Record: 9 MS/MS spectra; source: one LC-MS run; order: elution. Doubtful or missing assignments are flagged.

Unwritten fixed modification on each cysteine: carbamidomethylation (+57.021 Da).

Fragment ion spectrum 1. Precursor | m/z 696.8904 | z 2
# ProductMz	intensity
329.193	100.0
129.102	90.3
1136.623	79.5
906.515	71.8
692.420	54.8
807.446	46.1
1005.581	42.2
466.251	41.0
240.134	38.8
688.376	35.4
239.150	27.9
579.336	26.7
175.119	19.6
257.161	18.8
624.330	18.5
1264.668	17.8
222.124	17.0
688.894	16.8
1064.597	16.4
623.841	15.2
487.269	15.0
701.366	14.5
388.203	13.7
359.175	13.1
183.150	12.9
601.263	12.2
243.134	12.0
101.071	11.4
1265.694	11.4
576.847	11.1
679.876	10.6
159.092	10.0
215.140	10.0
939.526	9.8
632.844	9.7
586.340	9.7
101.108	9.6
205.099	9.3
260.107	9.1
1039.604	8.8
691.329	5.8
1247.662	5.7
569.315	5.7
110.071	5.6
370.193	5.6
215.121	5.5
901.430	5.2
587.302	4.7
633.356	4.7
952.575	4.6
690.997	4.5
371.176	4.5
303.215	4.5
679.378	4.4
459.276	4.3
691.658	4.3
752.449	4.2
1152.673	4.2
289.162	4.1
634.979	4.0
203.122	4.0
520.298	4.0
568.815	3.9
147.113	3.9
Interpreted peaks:
mz,ion
101.071,imm(Q)
101.108,a1
110.071,imm(H)
175.119,y1
239.150,b2-H2O
240.134,b2-NH3
257.161,b2
260.107,int QM
329.193,y3
359.175,int QMV
370.193,b3-H2O
371.176,b3-NH3
388.203,b3
459.276,a4
466.251,y4
487.269,b4
568.815,y10 2+
569.315,b5-NH3
579.336,y5
586.340,b5
623.841,y11-H2O 2+
624.330,y11-NH3 2+
632.844,y11 2+
688.376,precursor-NH3 2+
692.420,y6
701.366,b6
807.446,y7
906.515,y8
1005.581,y9
1064.597,b9
1136.623,y10
1247.662,y11-NH3
Possible peptides: {"KQMVVDILHPGR": 0.99}
Protein's organism: Nematostella vectensis

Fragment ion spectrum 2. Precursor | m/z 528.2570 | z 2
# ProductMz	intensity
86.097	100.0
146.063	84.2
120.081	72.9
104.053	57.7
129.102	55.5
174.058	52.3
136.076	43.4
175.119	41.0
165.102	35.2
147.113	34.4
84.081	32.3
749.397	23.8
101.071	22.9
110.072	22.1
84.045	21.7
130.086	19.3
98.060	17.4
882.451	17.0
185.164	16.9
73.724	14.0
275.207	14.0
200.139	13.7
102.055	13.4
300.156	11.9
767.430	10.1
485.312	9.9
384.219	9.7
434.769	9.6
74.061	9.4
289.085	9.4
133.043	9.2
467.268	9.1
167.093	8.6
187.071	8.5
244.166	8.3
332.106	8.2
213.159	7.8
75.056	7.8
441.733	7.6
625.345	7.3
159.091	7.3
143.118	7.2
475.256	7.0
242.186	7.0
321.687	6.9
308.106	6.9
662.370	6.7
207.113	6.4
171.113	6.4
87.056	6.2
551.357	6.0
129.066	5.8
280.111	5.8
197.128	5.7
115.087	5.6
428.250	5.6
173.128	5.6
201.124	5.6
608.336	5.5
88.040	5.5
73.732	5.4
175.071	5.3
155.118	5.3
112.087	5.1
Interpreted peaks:
mz,ion
84.045,imm(E-H2O)
84.081,imm(K-NH3)
86.097,imm(L/I)
88.040,imm(D)
102.055,imm(E)
104.053,imm(M)
129.102,y1-H2O
130.086,y1-NH3
136.076,imm(Y)
146.063,a1
147.113,y1
174.058,b1
242.186,int LK
275.207,y2
289.085,b2
332.106,int DSE
384.219,y6 2+
441.733,y7 2+
551.357,y4
767.430,y6
882.451,y7
Possible peptides: {"(ac)-MDSEYLKK": 0.99}
Protein's organism: Nematostella vectensis

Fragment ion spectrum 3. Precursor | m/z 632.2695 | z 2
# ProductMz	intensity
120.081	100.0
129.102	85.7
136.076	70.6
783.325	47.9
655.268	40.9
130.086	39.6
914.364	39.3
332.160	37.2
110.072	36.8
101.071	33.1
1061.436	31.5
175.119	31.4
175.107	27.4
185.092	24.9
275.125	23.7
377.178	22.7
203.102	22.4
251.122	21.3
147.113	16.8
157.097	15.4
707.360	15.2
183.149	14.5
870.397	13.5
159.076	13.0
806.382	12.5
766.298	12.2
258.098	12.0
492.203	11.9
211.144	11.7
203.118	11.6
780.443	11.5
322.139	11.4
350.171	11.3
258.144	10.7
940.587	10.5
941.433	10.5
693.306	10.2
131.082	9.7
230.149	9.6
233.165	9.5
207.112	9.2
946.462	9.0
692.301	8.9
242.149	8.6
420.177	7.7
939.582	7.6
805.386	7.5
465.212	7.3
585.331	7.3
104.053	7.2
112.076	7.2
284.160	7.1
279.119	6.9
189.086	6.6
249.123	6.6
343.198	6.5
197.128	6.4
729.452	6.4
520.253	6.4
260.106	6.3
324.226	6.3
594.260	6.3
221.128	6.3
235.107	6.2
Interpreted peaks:
mz,ion
101.071,imm(Q)
104.053,imm(M)
120.081,imm(F)
136.076,imm(Y)
175.107,a2
175.119,y1
185.092,b2-H2O
203.102,b2
221.128,int TF-CO
249.123,int TF
260.106,int MQ
332.160,b3-H2O
350.171,b3
377.178,y3
492.203,y4
655.268,y5
766.298,y6-NH3
783.325,y6
914.364,y7
1061.436,y8
Possible peptides: {"TTFMQYDSDR": 0.99}
Protein's organism: Nematostella vectensis

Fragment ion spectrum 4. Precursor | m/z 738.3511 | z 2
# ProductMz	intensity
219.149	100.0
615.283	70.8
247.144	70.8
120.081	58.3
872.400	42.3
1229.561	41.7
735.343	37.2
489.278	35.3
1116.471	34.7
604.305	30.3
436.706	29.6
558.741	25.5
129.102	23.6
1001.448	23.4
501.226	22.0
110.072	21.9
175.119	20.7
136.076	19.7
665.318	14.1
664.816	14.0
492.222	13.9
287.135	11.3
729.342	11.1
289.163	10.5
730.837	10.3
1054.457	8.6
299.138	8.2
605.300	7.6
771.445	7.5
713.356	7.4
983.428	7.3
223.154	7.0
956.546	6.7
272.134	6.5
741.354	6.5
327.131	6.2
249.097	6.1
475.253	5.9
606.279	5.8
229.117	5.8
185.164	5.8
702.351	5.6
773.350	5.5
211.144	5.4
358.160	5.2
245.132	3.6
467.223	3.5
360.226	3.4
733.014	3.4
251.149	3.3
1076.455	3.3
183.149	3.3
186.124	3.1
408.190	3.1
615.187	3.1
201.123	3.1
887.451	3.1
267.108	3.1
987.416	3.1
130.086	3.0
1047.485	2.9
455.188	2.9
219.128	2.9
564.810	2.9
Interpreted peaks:
mz,ion
110.072,imm(H)
120.081,imm(F)
175.119,y1
201.123,int SI
219.149,a2
229.117,int LD
247.144,b2
249.097,int EH-H2O
267.108,int EH
272.134,y2-NH3
289.163,y2
358.160,int LDE
360.226,b3
436.706,b7 2+
475.253,b4
489.278,y4
492.222,y8-H2O 2+
501.226,y8 2+
558.741,y9 2+
604.305,b5
606.279,y10-H2O 2+
615.283,y10 2+
664.816,y11 2+
665.318,y11 2+ 13C
729.342,precursor-H2O 2+
735.343,y6
741.354,b6
872.400,b7
983.428,y8-H2O
987.416,b8
1001.448,y8
1116.471,y9
1229.561,y10
Possible peptides: {"FVLDEHMDSINR": 0.99}
Protein's organism: Nematostella vectensis

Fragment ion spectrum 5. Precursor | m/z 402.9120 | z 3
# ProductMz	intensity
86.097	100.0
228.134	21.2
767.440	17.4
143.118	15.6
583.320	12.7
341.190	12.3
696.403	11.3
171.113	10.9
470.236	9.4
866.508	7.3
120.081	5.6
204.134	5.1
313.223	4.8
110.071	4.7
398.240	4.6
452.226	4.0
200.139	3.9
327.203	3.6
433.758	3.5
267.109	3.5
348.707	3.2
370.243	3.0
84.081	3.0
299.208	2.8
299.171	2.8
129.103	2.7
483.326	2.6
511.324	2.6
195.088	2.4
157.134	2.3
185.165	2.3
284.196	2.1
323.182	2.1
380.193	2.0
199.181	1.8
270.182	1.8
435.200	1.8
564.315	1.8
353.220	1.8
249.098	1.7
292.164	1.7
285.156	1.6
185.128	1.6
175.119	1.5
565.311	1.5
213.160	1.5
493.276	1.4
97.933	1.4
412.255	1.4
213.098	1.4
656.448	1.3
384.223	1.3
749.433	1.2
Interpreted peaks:
mz,ion
84.081,imm(K-NH3)
86.097,imm(L/I)
110.071,imm(H)
129.103,y1-H2O
143.118,a2
157.134,int AL-CO
171.113,b2
185.128,int AL
185.165,int IV-CO
195.088,int HG
200.139,a3
204.134,y2
213.160,int IV
228.134,b3
249.098,int EH-H2O
267.109,int EH
270.182,int GIV
284.196,int IVA
292.164,y5 2+
323.182,y3-H2O
327.203,y9 3+
341.190,y3
348.707,y6 2+
380.193,int IEH
384.223,y7 2+
433.758,y8 2+
452.226,y4-H2O
470.236,y4
483.326,a6
493.276,int LIEH
511.324,b6
565.311,y5-H2O
583.320,y5
696.403,y6
749.433,y7-H2O
767.440,y7
866.508,y8
Possible peptides: {"LGGIVALIEHGK": 0.99}
Protein's organism: Nematostella vectensis

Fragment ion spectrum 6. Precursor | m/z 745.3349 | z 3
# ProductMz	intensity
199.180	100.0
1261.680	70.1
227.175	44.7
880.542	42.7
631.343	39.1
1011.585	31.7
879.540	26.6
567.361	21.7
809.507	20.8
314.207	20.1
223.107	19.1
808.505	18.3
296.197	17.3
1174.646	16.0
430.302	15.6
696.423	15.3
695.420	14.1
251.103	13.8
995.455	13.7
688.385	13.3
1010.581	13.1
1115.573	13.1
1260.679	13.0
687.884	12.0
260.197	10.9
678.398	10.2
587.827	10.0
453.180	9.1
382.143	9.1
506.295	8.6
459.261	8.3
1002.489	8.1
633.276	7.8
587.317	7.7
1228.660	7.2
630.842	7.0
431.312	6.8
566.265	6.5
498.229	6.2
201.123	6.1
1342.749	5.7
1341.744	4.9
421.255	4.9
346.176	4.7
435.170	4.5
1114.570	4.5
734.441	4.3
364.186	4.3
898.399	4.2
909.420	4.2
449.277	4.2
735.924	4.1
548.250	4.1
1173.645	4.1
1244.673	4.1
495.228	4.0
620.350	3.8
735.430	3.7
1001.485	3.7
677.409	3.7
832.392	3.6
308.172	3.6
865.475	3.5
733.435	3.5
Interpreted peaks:
mz,ion
498.229,y9 2+
633.276,b5
898.399,y8
909.420,b7
995.455,y9
Possible peptides: {"HFGYQLYQSDPSGNYSGWK": 0.60}
Likely co-fragmented peptide: IISYMAIQHGLIK/2 at m/z 743.93, with b2 227.175, y2 260.197, b3 314.207, y4 430.302, y5 567.361, y6 695.420, y7 808.505, y8 879.540, y9 1010.581, b10 1114.570, y10 1173.645

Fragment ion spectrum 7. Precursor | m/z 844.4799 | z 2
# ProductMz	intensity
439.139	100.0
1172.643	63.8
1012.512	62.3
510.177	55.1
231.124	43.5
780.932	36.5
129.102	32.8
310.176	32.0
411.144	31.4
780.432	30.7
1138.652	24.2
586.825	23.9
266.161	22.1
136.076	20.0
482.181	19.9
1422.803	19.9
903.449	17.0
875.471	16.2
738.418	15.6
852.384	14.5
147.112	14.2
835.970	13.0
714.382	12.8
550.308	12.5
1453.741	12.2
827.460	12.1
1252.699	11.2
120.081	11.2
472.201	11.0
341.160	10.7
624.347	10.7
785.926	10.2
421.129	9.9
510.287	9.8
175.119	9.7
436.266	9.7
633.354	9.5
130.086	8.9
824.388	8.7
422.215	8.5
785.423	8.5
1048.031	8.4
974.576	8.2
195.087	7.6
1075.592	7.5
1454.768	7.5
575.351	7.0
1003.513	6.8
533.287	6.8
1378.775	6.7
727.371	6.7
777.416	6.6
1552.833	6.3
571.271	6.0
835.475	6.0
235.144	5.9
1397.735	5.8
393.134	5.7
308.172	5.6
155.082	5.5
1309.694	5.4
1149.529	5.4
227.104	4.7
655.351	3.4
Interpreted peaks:
mz,ion
120.081,imm(F)
129.102,y1-H2O
130.086,y1-NH3
136.076,imm(Y)
147.112,y1
266.161,b2
308.172,int HGI
310.176,y2
422.215,int HGIN
436.266,b4
510.287,y4
533.287,b5-NH3
550.308,b5
624.347,b12-H2O 2+
633.354,b12 2+
714.382,y6
780.432,y14 2+
780.932,y14 2+ 13C
827.460,y7
835.475,precursor-H2O 2+
835.970,precursor-NH3 2+
974.576,b9
1138.652,y10
1252.699,y11
1378.775,b13
1422.803,y13
Possible peptides: {"KHGINPLTIGFSIYK": 0.99}
Protein's organism: Nematostella vectensis

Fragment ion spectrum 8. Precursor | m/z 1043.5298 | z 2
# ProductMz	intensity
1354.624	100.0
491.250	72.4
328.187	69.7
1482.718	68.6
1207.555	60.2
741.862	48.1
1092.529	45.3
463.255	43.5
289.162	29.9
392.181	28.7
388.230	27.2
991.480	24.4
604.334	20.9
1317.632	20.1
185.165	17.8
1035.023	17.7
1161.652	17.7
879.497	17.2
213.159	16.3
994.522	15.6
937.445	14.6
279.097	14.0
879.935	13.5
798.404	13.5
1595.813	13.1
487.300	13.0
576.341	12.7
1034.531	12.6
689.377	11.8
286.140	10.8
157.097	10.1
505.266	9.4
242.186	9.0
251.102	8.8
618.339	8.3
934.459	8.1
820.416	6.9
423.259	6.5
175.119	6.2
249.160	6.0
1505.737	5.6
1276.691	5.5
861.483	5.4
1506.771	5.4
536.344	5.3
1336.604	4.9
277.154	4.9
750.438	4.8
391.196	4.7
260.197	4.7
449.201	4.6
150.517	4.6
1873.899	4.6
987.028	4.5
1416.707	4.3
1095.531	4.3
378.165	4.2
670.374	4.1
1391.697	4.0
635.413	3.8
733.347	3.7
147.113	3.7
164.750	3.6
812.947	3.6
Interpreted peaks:
mz,ion
157.097,int VG
175.119,y1
185.165,a2
213.159,b2
242.186,int IK
249.160,int YI-CO
251.102,int DY-CO
277.154,int YI
279.097,int DY
289.162,y3
328.187,b3
388.230,y4
391.196,int KFD
392.181,int IDY
463.255,a4
487.300,y5
491.250,b4
505.266,int IDYI
576.341,a5
604.334,b5
618.339,y6
689.377,y7
733.347,y14-NH3 2+
741.862,y14 2+
798.404,y15 2+
820.416,y8
861.483,b7-H2O
879.497,b7
879.935,y16 2+
934.459,y9
937.445,y17 2+
991.480,y10
994.522,b8
1034.531,precursor-H2O 2+
1092.529,y11
1207.555,y12
1336.604,y13-H2O
1354.624,y13
1482.718,y14
1595.813,y15
1873.899,y17
Possible peptides: {"VIDYIKFDTGNMAMVVGGR": 0.99}
Protein's organism: Nematostella vectensis

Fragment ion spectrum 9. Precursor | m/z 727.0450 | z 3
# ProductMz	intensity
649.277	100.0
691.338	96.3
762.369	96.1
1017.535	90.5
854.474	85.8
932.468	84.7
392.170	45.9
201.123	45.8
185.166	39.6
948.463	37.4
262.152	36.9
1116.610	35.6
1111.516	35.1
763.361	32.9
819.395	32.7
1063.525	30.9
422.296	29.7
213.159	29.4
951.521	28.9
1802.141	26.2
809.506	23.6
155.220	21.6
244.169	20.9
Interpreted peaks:
mz,ion
392.170,y3
691.338,y5
819.395,y6
854.474,b8
932.468,y7
1017.535,b9
1063.525,y8
1116.610,b10
Possible peptides: {"RGDLEILGYVMLQWLCGR": 0.90}
Protein's organism: Nematostella vectensis

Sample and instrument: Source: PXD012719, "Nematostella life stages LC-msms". The sample is from Nematostella vectensis. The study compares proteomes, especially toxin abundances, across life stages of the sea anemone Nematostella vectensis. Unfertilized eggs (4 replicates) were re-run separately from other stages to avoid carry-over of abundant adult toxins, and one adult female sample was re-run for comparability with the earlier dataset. Proteins were proteolysed with trypsin. For these measurements the instrument was Q Exactive and fragmentation was done by HCD.